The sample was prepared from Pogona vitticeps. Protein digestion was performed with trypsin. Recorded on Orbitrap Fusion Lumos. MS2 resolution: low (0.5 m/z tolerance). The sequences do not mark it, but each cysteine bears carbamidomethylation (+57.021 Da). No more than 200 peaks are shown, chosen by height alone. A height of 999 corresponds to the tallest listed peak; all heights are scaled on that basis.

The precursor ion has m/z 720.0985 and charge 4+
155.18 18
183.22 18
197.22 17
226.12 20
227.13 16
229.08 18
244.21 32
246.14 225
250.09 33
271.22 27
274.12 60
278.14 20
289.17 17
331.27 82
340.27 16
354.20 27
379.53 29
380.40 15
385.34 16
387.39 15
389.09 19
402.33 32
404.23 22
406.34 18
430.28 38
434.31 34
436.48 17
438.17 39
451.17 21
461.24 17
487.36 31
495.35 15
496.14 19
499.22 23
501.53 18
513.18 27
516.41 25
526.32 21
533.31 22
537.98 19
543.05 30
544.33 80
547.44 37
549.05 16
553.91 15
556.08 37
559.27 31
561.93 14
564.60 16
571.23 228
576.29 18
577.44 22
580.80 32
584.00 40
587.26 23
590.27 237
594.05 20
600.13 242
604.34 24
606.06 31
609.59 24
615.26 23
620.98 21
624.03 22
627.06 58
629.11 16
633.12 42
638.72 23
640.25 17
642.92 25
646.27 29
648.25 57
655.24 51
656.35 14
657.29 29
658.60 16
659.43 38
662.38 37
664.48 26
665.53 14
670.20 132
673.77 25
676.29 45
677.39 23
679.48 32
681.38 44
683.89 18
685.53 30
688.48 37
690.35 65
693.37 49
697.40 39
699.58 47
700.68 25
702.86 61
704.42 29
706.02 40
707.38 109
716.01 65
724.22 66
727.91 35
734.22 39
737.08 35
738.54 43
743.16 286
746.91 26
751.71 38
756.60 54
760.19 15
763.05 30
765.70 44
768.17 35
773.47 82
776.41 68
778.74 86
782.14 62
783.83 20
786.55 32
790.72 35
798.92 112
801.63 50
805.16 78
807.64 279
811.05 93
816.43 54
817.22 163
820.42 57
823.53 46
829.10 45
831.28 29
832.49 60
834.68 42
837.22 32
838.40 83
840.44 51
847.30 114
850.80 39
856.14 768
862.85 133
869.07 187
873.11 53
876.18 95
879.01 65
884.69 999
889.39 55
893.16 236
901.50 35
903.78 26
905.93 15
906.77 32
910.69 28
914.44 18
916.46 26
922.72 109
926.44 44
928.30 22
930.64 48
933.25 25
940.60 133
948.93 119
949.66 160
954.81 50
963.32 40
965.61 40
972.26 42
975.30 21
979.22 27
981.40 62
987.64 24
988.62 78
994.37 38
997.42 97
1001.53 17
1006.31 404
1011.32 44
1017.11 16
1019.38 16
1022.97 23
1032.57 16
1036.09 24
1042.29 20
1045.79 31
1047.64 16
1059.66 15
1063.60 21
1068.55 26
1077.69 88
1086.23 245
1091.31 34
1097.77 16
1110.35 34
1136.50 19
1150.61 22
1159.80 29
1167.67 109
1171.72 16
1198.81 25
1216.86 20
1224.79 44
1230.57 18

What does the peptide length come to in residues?
The peptide is 25 residues long.

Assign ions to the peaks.
487.36 (y4), 1198.81 (y10), 600.13 (y10++), 743.16 (y13++ +GND), 807.64 (y14++ +E), 856.14 (y15++ +P), 571.23 (y15+++), 884.69 (y16++ +G), 590.27 (y16+++), 948.93 (y17++ +E), 1006.31 (y18++ +N), 1086.23 (y19++ +C), 1167.67 (y20++ +Y), 778.74 (y20+++), 869.07 (y23+++ +GVN), 274.12 (b2 +CI), 331.27 (b3 +G), 430.28 (b4 +V), 544.33 (b5 +N), 707.38 (b6 +Y), 981.40 (b8 +CN), 1110.35 (b9 +E), 246.14 (a2)

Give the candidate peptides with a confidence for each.
1) CIGVNYCNEGPEGNDIRKTNVAQIR, probability 0.99

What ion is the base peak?
The signal at m/z 884.69 is annotated y16++: the last 16 residues (GPEGNDIRKTNVAQIR), charge 2+.